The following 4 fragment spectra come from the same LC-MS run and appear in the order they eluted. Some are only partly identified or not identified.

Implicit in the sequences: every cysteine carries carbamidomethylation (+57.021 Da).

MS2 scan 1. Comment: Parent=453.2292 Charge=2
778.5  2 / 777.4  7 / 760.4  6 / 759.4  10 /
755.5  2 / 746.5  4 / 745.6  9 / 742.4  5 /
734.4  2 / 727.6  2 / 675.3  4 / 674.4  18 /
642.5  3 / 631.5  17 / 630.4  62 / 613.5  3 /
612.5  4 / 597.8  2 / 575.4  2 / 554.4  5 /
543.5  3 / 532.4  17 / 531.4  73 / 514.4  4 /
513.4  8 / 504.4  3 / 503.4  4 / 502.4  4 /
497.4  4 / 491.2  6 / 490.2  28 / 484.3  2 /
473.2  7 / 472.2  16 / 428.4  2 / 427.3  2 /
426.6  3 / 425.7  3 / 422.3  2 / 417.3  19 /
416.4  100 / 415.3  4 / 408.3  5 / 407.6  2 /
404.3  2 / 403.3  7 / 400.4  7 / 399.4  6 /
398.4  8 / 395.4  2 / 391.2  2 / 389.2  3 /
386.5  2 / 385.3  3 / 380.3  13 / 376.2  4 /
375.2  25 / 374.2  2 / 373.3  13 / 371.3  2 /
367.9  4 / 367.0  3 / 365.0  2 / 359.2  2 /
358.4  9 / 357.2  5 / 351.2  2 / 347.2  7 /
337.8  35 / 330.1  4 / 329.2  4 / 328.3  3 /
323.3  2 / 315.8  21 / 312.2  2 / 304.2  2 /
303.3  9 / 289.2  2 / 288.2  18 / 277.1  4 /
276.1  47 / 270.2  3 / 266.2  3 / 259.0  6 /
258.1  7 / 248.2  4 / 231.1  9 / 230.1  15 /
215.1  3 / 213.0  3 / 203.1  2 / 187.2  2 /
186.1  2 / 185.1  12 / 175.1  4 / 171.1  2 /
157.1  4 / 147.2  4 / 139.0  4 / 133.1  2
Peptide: CDVDIRK
ID confidence: highly likely
Chemical formula: C36H64N12O13S
Precursor error: +0.2 ppm
Share of listed intensity explained: 63%
Measured neutral mass: 904.444 Da
Order taken from the database: none
Fragment annotation: 133.1 = a1, 147.2 = y1, 248.2 = a2, 258.1 = b2-H2O, 276.1 = b2, 303.3 = y2, 315.8 = y5++, 347.2 = a3, 357.2 = b3-H2O, 373.3 = y6++, 375.2 = b3, 376.2 = b3 isotope, 380.3 = b6++, 398.4 = y3-H2O, 416.4 = y3, 417.3 = y3 isotope, 472.2 = b4-H2O, 473.2 = b4-H2O isotope, 490.2 = b4, 491.2 = b4 isotope, 531.4 = y4, 532.4 = y4 isotope, 630.4 = y5, 631.5 = y5 isotope, 742.4 = b6-NH3, 745.6 = y6, 746.5 = y6 isotope, 759.4 = b6, 760.4 = b6 isotope

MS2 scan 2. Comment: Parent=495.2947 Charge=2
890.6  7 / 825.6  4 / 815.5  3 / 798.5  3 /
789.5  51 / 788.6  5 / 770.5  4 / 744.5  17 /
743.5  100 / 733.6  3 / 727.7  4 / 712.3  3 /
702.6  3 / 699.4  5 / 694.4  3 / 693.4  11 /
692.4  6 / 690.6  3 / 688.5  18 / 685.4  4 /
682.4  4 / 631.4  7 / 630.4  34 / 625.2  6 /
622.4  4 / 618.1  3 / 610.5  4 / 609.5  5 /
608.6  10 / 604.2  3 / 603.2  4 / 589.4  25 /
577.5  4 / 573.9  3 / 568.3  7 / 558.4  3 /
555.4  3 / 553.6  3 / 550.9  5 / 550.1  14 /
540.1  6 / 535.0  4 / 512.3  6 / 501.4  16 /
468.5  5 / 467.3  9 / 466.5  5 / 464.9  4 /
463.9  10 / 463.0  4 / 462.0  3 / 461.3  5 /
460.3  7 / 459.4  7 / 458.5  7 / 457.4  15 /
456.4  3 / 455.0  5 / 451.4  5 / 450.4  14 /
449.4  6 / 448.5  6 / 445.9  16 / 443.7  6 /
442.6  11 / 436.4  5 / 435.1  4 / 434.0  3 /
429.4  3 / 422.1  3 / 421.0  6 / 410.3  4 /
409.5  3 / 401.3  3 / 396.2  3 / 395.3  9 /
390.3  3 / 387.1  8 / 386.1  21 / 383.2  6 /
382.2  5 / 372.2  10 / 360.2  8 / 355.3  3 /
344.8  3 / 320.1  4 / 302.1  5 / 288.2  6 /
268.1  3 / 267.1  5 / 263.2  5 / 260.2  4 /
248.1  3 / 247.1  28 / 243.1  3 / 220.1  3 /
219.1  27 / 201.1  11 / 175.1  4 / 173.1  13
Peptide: VFLENVIR
ID confidence: about even
Close rivals: VFLENVLR (about even)
Measured neutral mass: 988.575 Da
Fragment annotation for the first candidate: 175.1 = y1, 219.1 = a2, 247.1 = b2, 288.2 = y2, 360.2 = b3, 372.2 = y6++, 445.9 = y7++, 501.4 = y4, 603.2 = b5, 630.4 = y5, 631.4 = y5 isotope, 743.5 = y6, 744.5 = y6 isotope, 815.5 = b7, 890.6 = y7

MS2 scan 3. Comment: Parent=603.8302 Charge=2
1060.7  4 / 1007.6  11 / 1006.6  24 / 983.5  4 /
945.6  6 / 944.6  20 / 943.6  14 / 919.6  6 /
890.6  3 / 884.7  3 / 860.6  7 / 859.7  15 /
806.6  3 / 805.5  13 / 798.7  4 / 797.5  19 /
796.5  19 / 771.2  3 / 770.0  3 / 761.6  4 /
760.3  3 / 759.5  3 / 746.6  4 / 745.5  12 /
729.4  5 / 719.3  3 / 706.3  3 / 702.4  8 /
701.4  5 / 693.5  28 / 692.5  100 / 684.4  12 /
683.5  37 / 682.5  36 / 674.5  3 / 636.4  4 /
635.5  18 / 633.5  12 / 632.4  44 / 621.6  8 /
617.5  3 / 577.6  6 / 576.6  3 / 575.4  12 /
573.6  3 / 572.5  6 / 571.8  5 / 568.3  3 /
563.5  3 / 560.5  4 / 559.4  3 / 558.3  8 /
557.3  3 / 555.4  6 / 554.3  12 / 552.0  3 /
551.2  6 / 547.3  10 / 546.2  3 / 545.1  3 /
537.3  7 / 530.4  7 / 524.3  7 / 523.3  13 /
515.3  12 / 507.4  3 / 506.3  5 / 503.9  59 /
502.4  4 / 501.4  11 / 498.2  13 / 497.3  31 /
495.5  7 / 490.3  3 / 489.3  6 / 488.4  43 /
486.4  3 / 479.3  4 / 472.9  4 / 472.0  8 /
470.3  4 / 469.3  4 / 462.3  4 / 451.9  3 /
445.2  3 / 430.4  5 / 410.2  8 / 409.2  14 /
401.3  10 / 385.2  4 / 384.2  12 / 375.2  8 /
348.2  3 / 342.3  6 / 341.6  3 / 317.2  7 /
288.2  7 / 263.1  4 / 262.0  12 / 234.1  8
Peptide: EASNLGFSLLR
ID confidence: almost certain
Chemical formula: C53H87N15O17
Precursor error: +4.5 ppm
Share of listed intensity explained: 41%
Measured neutral mass: 1205.646 Da
Order taken from the database: E1-A2, S3-N4, L9-R11
Fragment annotation: 384.2 = b4-H2O, 401.3 = y3, 470.3 = y4-H2O, 488.4 = y4, 489.3 = y4 isotope, 497.3 = b5-H2O, 498.2 = b5-H2O isotope, 503.9 = y9++, 515.3 = b5, 554.3 = b6-H2O, 617.5 = y5-H2O, 635.5 = y5, 636.4 = y5 isotope, 674.5 = y6-H2O, 692.5 = y6, 693.5 = y6 isotope, 701.4 = b7-H2O, 702.4 = b7-NH3, 805.5 = y7, 806.6 = y7 isotope, 1006.6 = y9, 1007.6 = y9 isotope

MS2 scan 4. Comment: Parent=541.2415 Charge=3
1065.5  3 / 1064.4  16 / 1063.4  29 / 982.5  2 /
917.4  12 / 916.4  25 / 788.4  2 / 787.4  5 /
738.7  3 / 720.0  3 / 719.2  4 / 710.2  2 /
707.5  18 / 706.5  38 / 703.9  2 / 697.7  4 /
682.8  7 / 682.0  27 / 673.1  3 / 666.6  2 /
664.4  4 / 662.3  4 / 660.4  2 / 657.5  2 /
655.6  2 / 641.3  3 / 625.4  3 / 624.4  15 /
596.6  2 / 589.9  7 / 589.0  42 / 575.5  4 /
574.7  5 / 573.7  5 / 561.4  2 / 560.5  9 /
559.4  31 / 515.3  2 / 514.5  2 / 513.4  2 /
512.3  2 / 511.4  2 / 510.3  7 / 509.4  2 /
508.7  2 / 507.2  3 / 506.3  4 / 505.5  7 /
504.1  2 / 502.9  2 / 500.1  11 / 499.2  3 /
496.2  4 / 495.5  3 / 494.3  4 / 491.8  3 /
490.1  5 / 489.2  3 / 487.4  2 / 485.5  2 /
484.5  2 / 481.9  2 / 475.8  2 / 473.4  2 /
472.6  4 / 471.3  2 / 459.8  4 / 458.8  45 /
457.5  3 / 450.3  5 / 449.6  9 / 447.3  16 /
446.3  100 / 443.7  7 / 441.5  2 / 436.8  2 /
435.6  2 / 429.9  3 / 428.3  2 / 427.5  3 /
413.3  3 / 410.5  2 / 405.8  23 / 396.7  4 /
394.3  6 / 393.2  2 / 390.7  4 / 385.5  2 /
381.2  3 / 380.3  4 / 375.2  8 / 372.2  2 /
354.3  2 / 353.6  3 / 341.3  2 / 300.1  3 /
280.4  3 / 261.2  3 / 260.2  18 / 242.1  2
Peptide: SATDEPWESTEELK
ID confidence: less likely
Measured neutral mass: 1620.703 Da
Fragment annotation: 260.2 = y2 or b3, 375.2 = b4, 449.6 = b8-H2O++, 458.8 = b8++, 624.4 = y10++, 682.0 = y11++ or b12++, 706.5 = y6, 707.5 = y6 isotope, 787.4 = b7, 788.4 = b7 isotope, 916.4 = b8, 917.4 = b8 isotope

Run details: Enzymatic digestion was performed using trypsin. Which instrument and fragmentation? LTQ Orbitrap Velos and CID. Expect fragment mass errors of up to 0.5 m/z.